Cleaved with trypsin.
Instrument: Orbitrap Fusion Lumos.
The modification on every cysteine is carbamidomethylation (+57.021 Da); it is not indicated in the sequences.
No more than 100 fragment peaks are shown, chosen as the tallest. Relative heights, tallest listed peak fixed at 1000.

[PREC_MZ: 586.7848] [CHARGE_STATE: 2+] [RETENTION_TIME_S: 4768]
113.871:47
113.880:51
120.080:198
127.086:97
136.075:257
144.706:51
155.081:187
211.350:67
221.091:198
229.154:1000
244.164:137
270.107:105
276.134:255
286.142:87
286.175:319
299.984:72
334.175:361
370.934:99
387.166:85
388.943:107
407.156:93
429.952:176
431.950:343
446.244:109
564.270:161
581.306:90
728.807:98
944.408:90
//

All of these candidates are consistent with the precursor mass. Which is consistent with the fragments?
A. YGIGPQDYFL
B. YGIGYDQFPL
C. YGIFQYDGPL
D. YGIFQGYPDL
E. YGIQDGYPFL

Answer: C, YGIFQYDGPL.

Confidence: 99%
Ions assigned: 120.080 -> immonium F | 127.086 -> internal GP-CO | 136.075 -> immonium Y | 155.081 -> internal GP | 221.091 -> b2 | 229.154 -> y2 | 270.107 -> internal DGP | 276.134 -> internal FQ | 286.175 -> y3 | 334.175 -> b3 | 407.156 -> internal QYD | 564.270 -> y5 | 944.408 -> b8